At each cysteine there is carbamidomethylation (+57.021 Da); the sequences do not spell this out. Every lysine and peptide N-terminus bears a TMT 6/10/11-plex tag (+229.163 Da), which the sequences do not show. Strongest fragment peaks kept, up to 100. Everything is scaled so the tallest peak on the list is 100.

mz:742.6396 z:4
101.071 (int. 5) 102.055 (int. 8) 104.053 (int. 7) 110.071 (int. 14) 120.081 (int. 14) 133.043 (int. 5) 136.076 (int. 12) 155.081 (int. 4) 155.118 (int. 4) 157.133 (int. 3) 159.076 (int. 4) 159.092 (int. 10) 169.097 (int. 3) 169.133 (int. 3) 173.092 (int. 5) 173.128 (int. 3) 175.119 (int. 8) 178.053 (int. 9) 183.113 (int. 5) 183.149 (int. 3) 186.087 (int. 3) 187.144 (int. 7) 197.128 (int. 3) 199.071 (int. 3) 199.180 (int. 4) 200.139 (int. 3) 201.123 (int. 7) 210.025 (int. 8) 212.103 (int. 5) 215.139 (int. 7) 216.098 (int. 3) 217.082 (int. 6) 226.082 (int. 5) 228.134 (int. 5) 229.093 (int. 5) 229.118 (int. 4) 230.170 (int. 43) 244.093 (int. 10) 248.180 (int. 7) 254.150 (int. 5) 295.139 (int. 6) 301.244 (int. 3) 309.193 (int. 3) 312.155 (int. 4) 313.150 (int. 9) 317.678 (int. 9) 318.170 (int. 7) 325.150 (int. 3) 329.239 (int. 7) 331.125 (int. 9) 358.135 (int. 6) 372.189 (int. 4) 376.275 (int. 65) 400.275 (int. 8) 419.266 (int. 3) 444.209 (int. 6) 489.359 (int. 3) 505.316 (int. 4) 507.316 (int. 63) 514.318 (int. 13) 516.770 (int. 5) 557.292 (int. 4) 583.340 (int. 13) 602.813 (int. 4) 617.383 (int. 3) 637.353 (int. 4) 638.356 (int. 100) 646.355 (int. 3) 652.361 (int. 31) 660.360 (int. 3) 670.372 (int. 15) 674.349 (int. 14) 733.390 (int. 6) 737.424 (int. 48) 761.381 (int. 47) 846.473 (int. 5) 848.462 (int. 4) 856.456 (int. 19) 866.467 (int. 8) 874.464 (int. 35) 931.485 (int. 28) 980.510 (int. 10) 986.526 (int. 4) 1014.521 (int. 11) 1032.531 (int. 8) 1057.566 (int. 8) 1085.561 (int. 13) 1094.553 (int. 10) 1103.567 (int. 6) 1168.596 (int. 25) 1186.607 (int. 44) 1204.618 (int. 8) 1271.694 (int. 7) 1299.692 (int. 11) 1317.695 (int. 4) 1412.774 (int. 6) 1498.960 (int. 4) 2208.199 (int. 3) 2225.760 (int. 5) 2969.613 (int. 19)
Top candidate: VANCSLGTATIISENLNNEVMMK
Est. probability: 99%
Modifications: only the fixed ones
Mass error: +0.4 ppm
Matched intensity: 70%
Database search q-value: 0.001
Organism: Homo sapiens
Peaks accounted for: y(1) +K at 376.275; y(2) +M at 507.316; y(3) +M at 638.356; y(4) +V at 737.424; y(5) +E at 866.467; y(6) +N at 980.510; y(7) +N at 1094.553; b(1) +V at 329.239; b(2) +A at 400.275; b(3) +N at 514.318; b(4) +C at 674.349; b(5) +S at 761.381; b(6) +L at 874.464; b(7) +G at 931.485; b(8) +T at 1032.531; b(9) +A at 1103.567; b(10) +T at 1204.618; b(11) +I at 1317.695; y(5)-H2O at 848.462; b(6)-H2O at 856.456; b(8)-H2O at 1014.521; b(9)-H2O at 1085.561; b(10)-H2O at 1186.607; b(11)-H2O at 1299.692; b(12)-H2O at 1412.774; a(1) at 301.244; a(4) at 646.355; a(5) at 733.390; a(6) at 846.473; int(TA-H2O) at 155.081; int(GT) at 159.076; int(TA) at 173.092; int(SL-CO) at 173.128; int(SL-H2O) at 183.113; int(AN) at 186.087; int(TI-CO) at 187.144; int(TI-H2O) at 197.128; int(SE-H2O) at 199.071; int(NL-CO) at 200.139; int(SL) at 201.123; int(TI) at 215.139; int(EN-CO) at 216.098; int(SE) at 217.082; int(EN-H2O) at 226.082; int(NL) at 228.134; int(NN) at 229.093; int(EV) at 229.118; int(EN) at 244.093; int(SEN) at 331.125; int(NNE) at 358.135; int(ISEN) at 444.209; imm(E) at 102.055; imm(M) at 104.053; imm(C(cam)) at 133.043; intact tag at 230.170

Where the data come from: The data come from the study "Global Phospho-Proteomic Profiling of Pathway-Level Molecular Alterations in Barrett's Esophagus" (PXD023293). The sample was sourced from Homo sapiens. Sample details: material: esophageal biopsy; multiplexed: Barrett's esophagus, paired adjacent normal and non-Barrett's control biopsies. Proteolytic enzyme: trypsin. The measurements were made on Q Exactive HF-X. Peaks come from MaxQuant's processed lists, in which most multiply charged fragments are given as 1+.